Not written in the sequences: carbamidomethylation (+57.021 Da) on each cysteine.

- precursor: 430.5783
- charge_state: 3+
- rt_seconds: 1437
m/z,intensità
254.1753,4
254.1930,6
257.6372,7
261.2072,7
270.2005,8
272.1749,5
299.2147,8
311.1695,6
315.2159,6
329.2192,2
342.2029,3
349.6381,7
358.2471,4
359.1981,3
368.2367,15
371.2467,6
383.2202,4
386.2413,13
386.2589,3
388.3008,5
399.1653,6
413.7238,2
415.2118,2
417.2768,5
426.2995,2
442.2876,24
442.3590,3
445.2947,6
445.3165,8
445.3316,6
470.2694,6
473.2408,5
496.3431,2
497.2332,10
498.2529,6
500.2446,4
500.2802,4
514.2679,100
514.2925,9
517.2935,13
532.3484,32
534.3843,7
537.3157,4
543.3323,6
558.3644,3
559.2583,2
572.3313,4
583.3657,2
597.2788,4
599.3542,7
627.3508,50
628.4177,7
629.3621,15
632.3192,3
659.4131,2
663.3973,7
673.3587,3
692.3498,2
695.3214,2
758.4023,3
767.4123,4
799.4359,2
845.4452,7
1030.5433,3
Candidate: LREDIMSGKLK
Chance of being right: 0.99
Mods: none
Error: -3.3 ppm
Explained intensity: 46%
Cleavages seen: 5 of 10
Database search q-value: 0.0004
Precursor neutral mass: 1288.713 Da
Order taken from the database: L1-D4, G8-K9, L10-K11
Peak annotations: 514.2679: b4 | 627.3508: b5 | 532.3484: y5 | 386.2413: internal SGKL | 497.2332: b4-17 | 445.3165: y4 | 599.3542: a5 | 257.6372: b4^2 | 663.3973: y6 | 371.2467: a3 | 1030.5433: b9

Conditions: This sample is of Arabidopsis thaliana origin. Sample details: material: seedlings; time: 10 days; extract: anti-GFP immunoprecipitation. Digestion of the proteins employed trypsin. The measurements used timsTOF Pro as the mass spectrometer and CID for fragmentation.